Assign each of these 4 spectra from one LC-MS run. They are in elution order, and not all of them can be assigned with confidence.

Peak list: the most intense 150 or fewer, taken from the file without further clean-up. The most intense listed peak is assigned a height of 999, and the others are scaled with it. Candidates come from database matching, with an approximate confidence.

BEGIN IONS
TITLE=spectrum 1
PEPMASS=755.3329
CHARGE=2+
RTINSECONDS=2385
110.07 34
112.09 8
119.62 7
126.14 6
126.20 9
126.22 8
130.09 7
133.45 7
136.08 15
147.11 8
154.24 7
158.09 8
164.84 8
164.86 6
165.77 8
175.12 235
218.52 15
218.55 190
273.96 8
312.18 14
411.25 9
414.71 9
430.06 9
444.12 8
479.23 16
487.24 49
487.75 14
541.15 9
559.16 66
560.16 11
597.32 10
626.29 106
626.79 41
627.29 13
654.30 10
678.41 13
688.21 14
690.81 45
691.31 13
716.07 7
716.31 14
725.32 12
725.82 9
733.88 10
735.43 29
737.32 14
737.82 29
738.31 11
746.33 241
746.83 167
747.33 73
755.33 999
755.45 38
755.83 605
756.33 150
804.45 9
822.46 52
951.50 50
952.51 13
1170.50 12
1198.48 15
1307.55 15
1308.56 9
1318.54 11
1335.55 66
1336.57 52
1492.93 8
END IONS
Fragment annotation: none made
Potential peptides: unidentified

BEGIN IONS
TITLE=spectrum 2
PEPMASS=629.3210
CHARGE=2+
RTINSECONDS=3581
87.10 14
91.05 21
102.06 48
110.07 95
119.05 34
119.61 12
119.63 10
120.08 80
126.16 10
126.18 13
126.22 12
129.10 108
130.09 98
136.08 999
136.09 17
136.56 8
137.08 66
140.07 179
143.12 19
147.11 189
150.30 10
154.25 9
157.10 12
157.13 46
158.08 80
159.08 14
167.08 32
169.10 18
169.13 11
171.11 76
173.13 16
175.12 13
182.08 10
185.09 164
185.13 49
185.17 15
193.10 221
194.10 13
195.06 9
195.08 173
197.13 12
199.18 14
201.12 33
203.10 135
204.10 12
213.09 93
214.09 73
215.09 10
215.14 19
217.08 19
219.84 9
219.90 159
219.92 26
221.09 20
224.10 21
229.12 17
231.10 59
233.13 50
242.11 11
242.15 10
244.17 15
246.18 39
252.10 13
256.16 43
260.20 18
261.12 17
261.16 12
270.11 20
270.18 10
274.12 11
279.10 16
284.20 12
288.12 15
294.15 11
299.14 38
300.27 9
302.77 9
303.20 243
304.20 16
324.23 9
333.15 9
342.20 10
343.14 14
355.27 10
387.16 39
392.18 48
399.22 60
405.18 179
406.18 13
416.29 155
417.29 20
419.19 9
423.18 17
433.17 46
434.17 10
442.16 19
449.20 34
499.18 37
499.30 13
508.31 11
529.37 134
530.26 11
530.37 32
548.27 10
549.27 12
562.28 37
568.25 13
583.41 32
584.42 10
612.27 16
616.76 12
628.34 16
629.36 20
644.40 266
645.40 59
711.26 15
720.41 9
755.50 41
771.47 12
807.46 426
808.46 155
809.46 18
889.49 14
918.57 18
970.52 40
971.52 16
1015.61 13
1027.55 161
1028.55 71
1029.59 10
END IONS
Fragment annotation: a(1) (102.06), y(1)-18 (129.10), y(1)-17 (130.09), Imm-Y (136.08), Imm-Y iso1 (137.08), internal-LG-28 (143.12), y(1) (147.11), internal-GV (157.10), internal-TG (159.08), internal-LG (171.11), internal-GY-28 (193.10), internal-GY-28 iso1 (194.10), internal-DI-28 (201.12), a(2) (203.10), a(2) iso1 (204.10), b(2)-18 (213.09), internal-GY (221.09), internal-DI (229.12), b(2) (231.10), y(2) (246.18), b(3)-18 (270.11), internal-LGV (270.18), internal-YD (279.10), internal-ILG (284.20), b(3) (288.12), y(3) (303.20), y(3) iso1 (304.20), internal-DIL (342.20), internal-YDI (392.18), internal-DILG (399.22), y(4) (416.29), y(4) iso1 (417.29), b(4)-18 (433.17), b(4)-18 iso1 (434.17), internal-YYD (442.16), internal-GYYD (499.18), y(5) (529.37), y(5) iso1 (530.37), y(6) (644.40), y(6) iso1 (645.40), b(6)-18 (711.26), y(7) (807.46), y(7) iso1 (808.46), y(7) iso2 (809.46), y(8) (970.52), y(8) iso1 (971.52), y(9) (1027.55), y(9) iso1 (1028.55)
Potential peptides:
  ETGYYDILGVK (99%)
Formula: C58H88N12O19
Explained intensity: 64%
Species: Drosophila melanogaster

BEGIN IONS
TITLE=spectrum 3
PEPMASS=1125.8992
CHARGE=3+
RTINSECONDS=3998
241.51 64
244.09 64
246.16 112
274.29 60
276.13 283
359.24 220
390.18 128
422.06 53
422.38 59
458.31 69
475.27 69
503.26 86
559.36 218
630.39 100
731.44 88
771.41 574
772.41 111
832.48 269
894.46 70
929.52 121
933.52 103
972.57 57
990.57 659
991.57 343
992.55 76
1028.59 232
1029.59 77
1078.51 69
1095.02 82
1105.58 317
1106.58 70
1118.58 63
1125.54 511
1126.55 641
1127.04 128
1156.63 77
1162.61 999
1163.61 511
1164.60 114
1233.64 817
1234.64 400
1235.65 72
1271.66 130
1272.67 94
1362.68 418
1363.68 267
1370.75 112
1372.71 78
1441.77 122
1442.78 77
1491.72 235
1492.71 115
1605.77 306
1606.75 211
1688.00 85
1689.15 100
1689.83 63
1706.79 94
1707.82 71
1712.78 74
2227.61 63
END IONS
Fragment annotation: internal-QD (244.09), y(2) (246.16), b(2) (276.13), y(3) (359.24), b(3) (390.18), y(4) (458.31), a(4) (475.27), b(4) (503.26), y(5) (559.36), y(6) (630.39), y(7) (731.44), y(8) (832.48), b(8) (929.52), y(9) (933.52), y(10) (990.57), y(10) iso1 (991.57), b(9) (1028.59), b(9) iso1 (1029.59), y(11) (1105.58), y(11) iso1 (1106.58), b(10) (1156.63), y(12) (1162.61), y(12) iso1 (1163.61), y(12) iso2 (1164.60), y(13) (1233.64), y(13) iso1 (1234.64), y(13) iso2 (1235.65), b(11) (1271.66), b(11) iso1 (1272.67), y(14) (1362.68), y(14) iso1 (1363.68), b(12) (1370.75), b(13) (1441.77), b(13) iso1 (1442.78), y(15) (1491.72), y(16) (1605.77), y(17) (1706.79)
Potential peptides:
  FQNIGAK(+57.02)LVQDVANNTNEEAGDGTTTATVLAR (70%)

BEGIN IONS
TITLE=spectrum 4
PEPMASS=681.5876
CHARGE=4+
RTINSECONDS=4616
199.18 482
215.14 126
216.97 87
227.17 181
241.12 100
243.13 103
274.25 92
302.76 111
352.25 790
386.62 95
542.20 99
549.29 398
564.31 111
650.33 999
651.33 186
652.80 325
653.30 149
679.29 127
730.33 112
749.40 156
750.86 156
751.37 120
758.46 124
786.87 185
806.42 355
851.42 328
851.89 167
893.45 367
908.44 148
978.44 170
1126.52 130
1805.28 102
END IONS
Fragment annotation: y(4) (549.29), y(5) (650.33), y(5) iso1 (651.33), y(6) (749.40), y(7) (806.42), y(8) (893.45)
Potential peptides:
  VSNPSYGDLN(+0.98)HLVSLTMSGVTTC(+57.02)LR via the M+1 peak (25%)
  VSN(+0.98)PSYGDLNHLVSLTMSGVTTC(+57.02)LR via the M+1 peak (25%)
  VSNPSYGDLNHLVSLTMSGVTTC(+57.02)LR via the M+2 peak (5%)
Either deamidation, or the instrument picked a heavier isotope.

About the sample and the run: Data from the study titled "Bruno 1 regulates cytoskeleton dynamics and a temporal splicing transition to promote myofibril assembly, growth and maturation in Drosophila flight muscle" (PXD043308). The sample was sourced from Drosophila melanogaster. Sample conditions: material: flight muscle. For digestion, trypsin was used. Peptides were fragmented with HCD and the spectra were recorded on Q Exactive HF.